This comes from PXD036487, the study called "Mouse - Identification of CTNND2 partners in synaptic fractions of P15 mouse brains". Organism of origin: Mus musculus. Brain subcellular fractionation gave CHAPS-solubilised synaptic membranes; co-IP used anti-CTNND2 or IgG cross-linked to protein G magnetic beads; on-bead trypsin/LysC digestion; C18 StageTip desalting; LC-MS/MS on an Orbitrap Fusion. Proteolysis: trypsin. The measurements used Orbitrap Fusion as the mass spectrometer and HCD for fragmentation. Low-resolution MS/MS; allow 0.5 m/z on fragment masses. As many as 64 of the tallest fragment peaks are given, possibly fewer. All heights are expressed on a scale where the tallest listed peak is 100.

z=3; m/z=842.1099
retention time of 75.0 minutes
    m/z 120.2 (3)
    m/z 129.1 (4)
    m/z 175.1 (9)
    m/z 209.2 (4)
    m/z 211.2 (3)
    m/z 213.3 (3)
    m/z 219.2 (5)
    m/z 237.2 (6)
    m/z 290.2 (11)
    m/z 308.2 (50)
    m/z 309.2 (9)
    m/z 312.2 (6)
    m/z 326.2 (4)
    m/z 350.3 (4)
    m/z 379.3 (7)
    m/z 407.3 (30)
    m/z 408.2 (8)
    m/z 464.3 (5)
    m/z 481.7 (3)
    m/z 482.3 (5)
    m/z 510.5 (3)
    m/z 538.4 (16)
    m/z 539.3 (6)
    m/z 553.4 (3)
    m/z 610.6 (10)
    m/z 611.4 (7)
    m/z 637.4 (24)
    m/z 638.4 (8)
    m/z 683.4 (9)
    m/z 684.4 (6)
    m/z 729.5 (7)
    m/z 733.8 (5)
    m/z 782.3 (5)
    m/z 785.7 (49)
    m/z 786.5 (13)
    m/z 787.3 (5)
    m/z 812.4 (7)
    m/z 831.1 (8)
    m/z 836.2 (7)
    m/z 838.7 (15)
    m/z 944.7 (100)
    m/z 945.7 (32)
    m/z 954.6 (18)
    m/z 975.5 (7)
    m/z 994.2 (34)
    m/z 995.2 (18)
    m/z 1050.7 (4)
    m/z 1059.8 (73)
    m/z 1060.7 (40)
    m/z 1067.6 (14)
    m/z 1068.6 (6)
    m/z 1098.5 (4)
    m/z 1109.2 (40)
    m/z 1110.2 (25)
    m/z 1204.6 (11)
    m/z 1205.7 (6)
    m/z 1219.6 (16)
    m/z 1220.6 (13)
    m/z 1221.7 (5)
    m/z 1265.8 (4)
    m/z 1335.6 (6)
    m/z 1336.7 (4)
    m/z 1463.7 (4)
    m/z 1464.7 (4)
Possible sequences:
1) GLHVMVPDIVQMHIETLEAVHR (confidence 99%)
Molecular formula: C111H182N32O31S2
Share of listed intensity explained: 66%
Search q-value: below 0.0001
From protein: Myotubularin-related protein 5 (Sbf1, Q6ZPE2)
Residues: 850-871
Taxon: Mus musculus
Precursor neutral mass: 2523.308 Da
Peak labels:
175.1,y1
312.2,y2
482.3,y4
954.6,y8
1067.6,y9
1204.6,y10
1335.6,y11
1463.7,y12
838.7,y14(2+)
944.7,y16(2+)
994.2,y17(2+)
1059.8,y18(2+)
1109.2,y19(2+)
308.2,b3
407.3,b4
538.4,b5
637.4,b6
729.5,b13(2+)
464.3,y4-H2O
290.2,b3-H2O
379.3,a4
785.7,y20(3+) or b14(2+)
836.2,precursor-H2O(3+)
408.2,b4 13C
539.3,b5 13C
638.4,b6 13C
1068.6,y9 13C
1205.7,y10 13C
1336.7,y11 13C
1464.7,y12 13C